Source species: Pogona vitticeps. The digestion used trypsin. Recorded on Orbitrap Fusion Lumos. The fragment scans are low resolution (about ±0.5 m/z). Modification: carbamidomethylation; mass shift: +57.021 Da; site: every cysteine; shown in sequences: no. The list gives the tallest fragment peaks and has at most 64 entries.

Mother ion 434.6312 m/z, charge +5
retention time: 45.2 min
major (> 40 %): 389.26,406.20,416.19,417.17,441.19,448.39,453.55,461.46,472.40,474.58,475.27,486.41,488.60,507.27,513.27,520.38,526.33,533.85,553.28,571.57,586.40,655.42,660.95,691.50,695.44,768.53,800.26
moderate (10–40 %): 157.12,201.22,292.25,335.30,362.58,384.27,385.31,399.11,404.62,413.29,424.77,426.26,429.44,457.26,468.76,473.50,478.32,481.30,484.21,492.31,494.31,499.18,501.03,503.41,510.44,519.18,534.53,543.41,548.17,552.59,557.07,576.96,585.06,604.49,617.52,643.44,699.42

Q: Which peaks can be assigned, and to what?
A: y3 (389.26) | y4 (526.33) | y5 (655.42) | y6 (768.53) | y10²⁺ (617.52) | y11²⁺ (660.95) | b2 (292.25) | b4 (520.38) | y1-H2O (157.12) | a4 (492.31)

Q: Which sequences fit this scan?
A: YKIDLDTSEKAHLEHITR (confident, 99%)

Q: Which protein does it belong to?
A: ATP-dependent 6-phosphofructokinase (LOC110071755, A0ABM5FPD7), residues 803 to 820.

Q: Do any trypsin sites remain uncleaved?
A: The chain stayed uncut after K2 and K10, which makes 2.

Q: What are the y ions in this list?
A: y3, y4, y5, y6, y10 and y11.